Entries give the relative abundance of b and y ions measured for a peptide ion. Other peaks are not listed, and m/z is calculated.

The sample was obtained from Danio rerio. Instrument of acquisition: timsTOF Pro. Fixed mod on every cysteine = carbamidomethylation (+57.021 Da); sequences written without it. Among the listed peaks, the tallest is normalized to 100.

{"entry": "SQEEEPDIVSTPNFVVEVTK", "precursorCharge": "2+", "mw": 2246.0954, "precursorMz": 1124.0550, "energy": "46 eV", "masses": [216.098, 345.140, 474.183, 476.271, 575.340, 603.226, 700.278, 815.305, 821.477, 928.389, 935.520, 1027.458, 1032.572, 1133.620, 1215.538, 1220.652, 1319.721, 1644.884], "heights": [91, 62, 16, 16, 17, 100, 47, 67, 16, 45, 16, 16, 67, 16, 34, 24, 67, 53], "label": ["b2", "b3", "b4", "y4", "y5", "b5", "b6", "b7", "y7", "b8", "y8", "b9", "y9", "y10", "b11", "y11", "y12", "y15"]}

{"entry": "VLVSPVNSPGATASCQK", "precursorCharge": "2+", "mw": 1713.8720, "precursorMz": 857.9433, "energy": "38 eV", "masses": [213.160, 275.171, 312.228, 399.260, 435.202, 496.313, 522.234, 593.271, 595.381, 694.319, 709.424, 765.356, 796.456, 822.377, 919.430, 1006.462, 1021.568, 1120.505, 1219.574, 1316.626, 1403.658, 1502.727], "heights": [88, 36, 63, 100, 34, 84, 66, 66, 49, 63, 32, 56, 36, 90, 70, 42, 38, 64, 56, 16, 15, 15], "label": ["b2", "y2", "b3", "b4", "y3", "b5", "y4", "y5", "b6", "y6", "b7", "y7", "b8", "y8", "y9", "y10", "b11", "y11", "y12", "y13", "y14", "y15"]}

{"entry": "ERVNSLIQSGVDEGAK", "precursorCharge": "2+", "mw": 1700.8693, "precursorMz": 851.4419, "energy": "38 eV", "masses": [275.171, 286.151, 404.214, 499.262, 519.241, 586.294, 618.309, 675.331, 699.378, 762.363, 812.462, 890.421, 940.521, 1003.505, 1027.553, 1084.575, 1183.643, 1298.670, 1555.771], "heights": [58, 19, 52, 100, 27, 53, 10, 91, 10, 68, 60, 13, 45, 30, 13, 48, 12, 11, 10], "label": ["y3", "b2", "y4", "b4", "y5", "b5", "y6", "y7", "b6", "y8", "b7", "y9", "b8", "y10", "b9", "b10", "b11", "b12", "b15"]}

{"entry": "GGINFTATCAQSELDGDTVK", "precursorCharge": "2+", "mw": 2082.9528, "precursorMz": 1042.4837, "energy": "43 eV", "masses": [342.177, 347.229, 462.256, 489.246, 519.277, 590.293, 634.304, 661.330, 747.388, 762.378, 876.431, 922.409, 963.463, 993.446, 1091.521, 1121.504, 1162.559, 1322.589, 1337.579], "heights": [16, 49, 74, 58, 81, 100, 68, 16, 79, 25, 16, 72, 44, 39, 67, 35, 16, 33, 86], "label": ["b4", "y3", "y4", "b5", "y5", "b6", "y6", "b7", "y7", "b8", "y8", "b9", "y9", "b10", "y10", "b11", "y11", "y12", "b13"]}

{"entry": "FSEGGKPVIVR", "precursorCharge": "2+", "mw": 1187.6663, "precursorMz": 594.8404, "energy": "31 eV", "masses": [274.187, 364.150, 387.271, 421.172, 478.193, 486.340, 583.393, 606.288, 703.341, 711.488, 768.509, 802.409, 825.531, 915.493, 954.573, 1014.562, 1041.605], "heights": [5, 6, 15, 4, 9, 7, 100, 4, 4, 7, 16, 7, 34, 9, 15, 3, 1], "label": ["y2", "b3", "y3", "b4", "b5", "y4", "y5", "b6", "b7", "y6", "y7", "b8", "y8", "b9", "y9", "b10", "y10"]}

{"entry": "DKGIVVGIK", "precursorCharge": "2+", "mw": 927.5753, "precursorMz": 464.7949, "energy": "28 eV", "masses": [244.129, 260.197, 301.151, 317.218, 414.235, 416.287, 513.303, 515.355, 612.372, 628.439, 669.393, 685.461, 782.477, 813.556], "heights": [26, 17, 23, 35, 12, 64, 13, 32, 10, 29, 26, 100, 5, 6], "label": ["b2", "y2", "b3", "y3", "b4", "y4", "b5", "y5", "b6", "y6", "b7", "y7", "b8", "y8"]}

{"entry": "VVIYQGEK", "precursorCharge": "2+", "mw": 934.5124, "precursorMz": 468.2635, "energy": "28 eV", "masses": [276.155, 312.228, 333.177, 461.235, 624.299, 737.383, 836.451], "heights": [25, 18, 79, 58, 80, 100, 15], "label": ["y2", "b3", "y3", "y4", "y5", "y6", "y7"]}

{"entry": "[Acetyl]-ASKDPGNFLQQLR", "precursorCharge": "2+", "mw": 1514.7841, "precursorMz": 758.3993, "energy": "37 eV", "masses": [288.203, 329.182, 416.262, 444.209, 541.262, 544.320, 598.283, 657.404, 712.326, 804.473, 859.394, 918.516, 972.479, 975.537, 1072.590, 1187.617, 1228.596], "heights": [15, 13, 19, 100, 15, 34, 10, 9, 16, 19, 5, 4, 14, 8, 33, 24, 4], "label": ["y2", "b3", "y3", "b4", "b5", "y4", "b6", "y5", "b7", "y6", "b8", "y7", "b9", "y8", "y9", "y10", "b11"]}

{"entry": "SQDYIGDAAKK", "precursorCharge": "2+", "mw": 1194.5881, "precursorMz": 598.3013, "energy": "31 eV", "masses": [331.125, 346.245, 417.282, 494.188, 589.330, 702.414, 865.478, 980.505], "heights": [78, 96, 89, 47, 84, 27, 100, 42], "label": ["b3", "y3", "y4", "b4", "y6", "y7", "y8", "y9"]}

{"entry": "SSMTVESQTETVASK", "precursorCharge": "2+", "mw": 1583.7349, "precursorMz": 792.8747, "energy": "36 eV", "masses": [234.145, 305.182, 306.112, 404.250, 407.159, 505.298, 506.228, 634.341, 635.271, 722.303, 735.388, 850.361, 863.447, 950.479, 951.409, 1079.521, 1178.590, 1279.638], "heights": [49, 57, 24, 80, 51, 10, 45, 48, 33, 27, 64, 13, 100, 47, 26, 63, 10, 28], "label": ["y2", "y3", "b3", "y4", "b4", "y5", "b5", "y6", "b6", "b7", "y7", "b8", "y8", "y9", "b9", "y10", "y11", "y12"]}

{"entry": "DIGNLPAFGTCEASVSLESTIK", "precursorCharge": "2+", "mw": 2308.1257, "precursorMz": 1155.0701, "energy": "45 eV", "masses": [229.118, 286.140, 361.245, 400.183, 448.277, 513.267, 577.319, 610.320, 681.357, 690.403, 777.435, 828.425, 876.504, 885.446, 963.536, 1034.573, 1146.525, 1163.615, 1323.646, 1481.715], "heights": [34, 31, 21, 61, 28, 100, 18, 29, 31, 18, 22, 17, 32, 9, 7, 51, 34, 16, 7, 19], "label": ["b2", "b3", "y3", "b4", "y4", "b5", "y5", "b6", "b7", "y6", "y7", "b8", "y8", "b9", "y9", "y10", "b11", "y11", "y12", "y14"]}

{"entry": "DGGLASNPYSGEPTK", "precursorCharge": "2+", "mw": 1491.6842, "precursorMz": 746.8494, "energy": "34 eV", "masses": [230.077, 343.161, 345.213, 414.198, 474.256, 501.230, 531.277, 615.273, 618.309, 712.326, 781.373, 878.425, 992.468, 1079.500, 1148.485, 1150.537, 1377.664], "heights": [24, 34, 60, 45, 12, 8, 32, 15, 22, 14, 6, 100, 29, 39, 8, 34, 6], "label": ["b3", "b4", "y3", "b5", "y4", "b6", "y5", "b7", "y6", "b8", "y7", "y8", "y9", "y10", "b12", "y11", "y14"]}

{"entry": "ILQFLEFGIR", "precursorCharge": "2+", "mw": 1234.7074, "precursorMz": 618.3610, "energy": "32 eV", "masses": [227.175, 288.203, 345.224, 355.234, 492.293, 502.302, 615.386, 621.336, 734.420, 744.429, 881.488, 891.497, 1009.547, 1122.631], "heights": [21, 4, 64, 59, 100, 28, 10, 35, 46, 5, 73, 11, 50, 5], "label": ["b2", "y2", "y3", "b3", "y4", "b4", "b5", "y5", "y6", "b6", "y7", "b7", "y8", "y9"]}

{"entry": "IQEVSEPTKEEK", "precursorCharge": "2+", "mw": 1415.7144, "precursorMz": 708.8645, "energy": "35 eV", "masses": [242.150, 276.155, 371.193, 405.198, 470.261, 533.293, 634.341, 686.336, 731.393, 860.436, 947.468, 1046.536, 1141.573, 1175.579, 1270.616, 1303.638], "heights": [44, 19, 100, 39, 30, 55, 17, 8, 32, 44, 48, 29, 8, 17, 19, 30], "label": ["b2", "y2", "b3", "y3", "b4", "y4", "y5", "b6", "y6", "y7", "y8", "y9", "b10", "y10", "b11", "y11"]}